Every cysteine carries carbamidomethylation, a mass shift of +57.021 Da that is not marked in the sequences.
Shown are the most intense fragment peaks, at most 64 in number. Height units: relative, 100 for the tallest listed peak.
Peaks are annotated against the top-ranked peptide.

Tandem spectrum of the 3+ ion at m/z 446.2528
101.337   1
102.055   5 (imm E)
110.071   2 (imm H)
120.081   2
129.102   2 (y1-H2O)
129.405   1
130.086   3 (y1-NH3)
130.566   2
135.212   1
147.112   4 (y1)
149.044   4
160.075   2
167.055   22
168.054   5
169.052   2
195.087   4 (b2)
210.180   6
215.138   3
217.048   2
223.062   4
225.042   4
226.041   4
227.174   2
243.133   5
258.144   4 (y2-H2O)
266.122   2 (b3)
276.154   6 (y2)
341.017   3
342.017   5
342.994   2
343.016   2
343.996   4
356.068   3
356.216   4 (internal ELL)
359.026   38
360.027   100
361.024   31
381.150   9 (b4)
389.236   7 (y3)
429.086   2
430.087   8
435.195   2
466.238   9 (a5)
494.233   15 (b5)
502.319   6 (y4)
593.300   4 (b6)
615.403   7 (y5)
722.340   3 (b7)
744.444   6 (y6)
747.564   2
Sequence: GHADIVELLLEK
Assignment confidence: very high, 99%
Close rivals: none
Mods: none
Molecular formula: C60H101N15O19
Mass error: -2.4 ppm
Intensity explained: 27%
Bond coverage: 10 of 11
Observed mass: 1335.737 Da
Order not shown by the fragments: G1-H2

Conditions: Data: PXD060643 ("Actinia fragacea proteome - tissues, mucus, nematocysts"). Sample source (organism): Actinia fragacea. Proteolysis: trypsin. Instrument: Q Exactive HF, HCD.